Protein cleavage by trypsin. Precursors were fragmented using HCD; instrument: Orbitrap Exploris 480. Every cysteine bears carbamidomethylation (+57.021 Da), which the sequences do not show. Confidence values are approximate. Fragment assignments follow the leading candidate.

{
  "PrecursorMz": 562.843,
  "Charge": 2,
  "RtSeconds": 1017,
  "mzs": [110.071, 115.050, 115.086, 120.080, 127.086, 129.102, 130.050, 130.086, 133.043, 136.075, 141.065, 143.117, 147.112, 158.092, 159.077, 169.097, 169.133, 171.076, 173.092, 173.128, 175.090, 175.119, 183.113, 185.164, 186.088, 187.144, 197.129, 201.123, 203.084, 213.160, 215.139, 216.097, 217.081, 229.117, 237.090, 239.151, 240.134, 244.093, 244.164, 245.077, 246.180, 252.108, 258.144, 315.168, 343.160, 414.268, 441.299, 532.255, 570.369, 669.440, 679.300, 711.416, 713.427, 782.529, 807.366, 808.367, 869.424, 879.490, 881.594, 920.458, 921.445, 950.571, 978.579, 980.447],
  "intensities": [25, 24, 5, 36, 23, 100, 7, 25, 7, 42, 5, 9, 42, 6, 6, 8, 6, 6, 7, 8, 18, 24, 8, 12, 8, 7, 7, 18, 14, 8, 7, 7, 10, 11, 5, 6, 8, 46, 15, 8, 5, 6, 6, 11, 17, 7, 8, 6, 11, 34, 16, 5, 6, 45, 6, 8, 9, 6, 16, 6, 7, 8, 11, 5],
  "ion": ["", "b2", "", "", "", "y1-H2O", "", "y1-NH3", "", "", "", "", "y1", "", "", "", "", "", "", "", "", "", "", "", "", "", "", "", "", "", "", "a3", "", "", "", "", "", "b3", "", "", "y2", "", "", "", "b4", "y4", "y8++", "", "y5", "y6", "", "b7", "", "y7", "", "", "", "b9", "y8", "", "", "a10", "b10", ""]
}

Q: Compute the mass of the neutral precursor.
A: 1123.671 Da = 2 × (m/z − 1.00728).

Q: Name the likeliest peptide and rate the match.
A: GGEVIVRPAVK, 0.99

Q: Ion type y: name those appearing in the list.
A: y1, y2, y4, y5, y6, y7 and y8.

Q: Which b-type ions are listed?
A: b2, b3, b4, b7, b9 and b10.

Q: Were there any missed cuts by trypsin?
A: No, none.

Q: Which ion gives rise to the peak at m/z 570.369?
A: m/z 570.369 corresponds to y5, i.e. the last 5 residues (RPAVK), charge 1+.